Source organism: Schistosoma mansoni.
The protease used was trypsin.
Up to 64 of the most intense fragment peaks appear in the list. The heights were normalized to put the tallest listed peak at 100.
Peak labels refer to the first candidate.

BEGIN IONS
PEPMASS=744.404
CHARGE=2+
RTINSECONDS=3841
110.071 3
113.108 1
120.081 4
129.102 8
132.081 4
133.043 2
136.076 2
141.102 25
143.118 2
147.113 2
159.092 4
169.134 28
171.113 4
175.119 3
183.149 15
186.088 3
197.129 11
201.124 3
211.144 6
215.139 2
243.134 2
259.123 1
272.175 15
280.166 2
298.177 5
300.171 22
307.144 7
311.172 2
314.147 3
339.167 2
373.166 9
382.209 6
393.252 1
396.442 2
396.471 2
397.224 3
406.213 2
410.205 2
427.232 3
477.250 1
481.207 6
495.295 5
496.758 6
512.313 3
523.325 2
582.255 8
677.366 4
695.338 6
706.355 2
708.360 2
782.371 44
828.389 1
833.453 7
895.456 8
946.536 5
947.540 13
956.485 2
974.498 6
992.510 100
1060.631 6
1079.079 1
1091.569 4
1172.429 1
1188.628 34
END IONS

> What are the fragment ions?
y1 +K: 147.11
y4 +C[Carbamidomethyl]SS: 481.21
y5 +T: 582.26
y6 +L: 695.34
y7 +S: 782.37
y8 +I: 895.46
y9 +P: 992.51
y9^2+: 496.76
y10 +V: 1091.57
y11 +P: 1188.63
b2 +LW: 300.17
b3 +P: 397.22
y1-18: 129.10
y6-18^2+: 339.17
y9-18: 974.50
a2: 272.18
internal PV-28: 169.13
internal PI-28: 183.15
internal PV: 197.13
internal IS: 201.12
internal PI: 211.14
internal LT: 215.14
internal PIS-18: 280.17
internal PIS: 298.18
Imm-C(cam): 133.04
Imm-W: 159.09

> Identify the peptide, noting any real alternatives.
LWPVPISLTC[Carbamidomethyl]SSK
Est. probability: 99%
Alternative assignments: none close
Likely interfering peptide: LGANAILGVSLAVC[Carbamidomethyl]K, charge 2, m/z 743.43; its peaks: b2 171.11, y2 307.14, y3 406.21, b5 427.23, y4 477.25, y6 677.37, y8 833.45, y9 946.54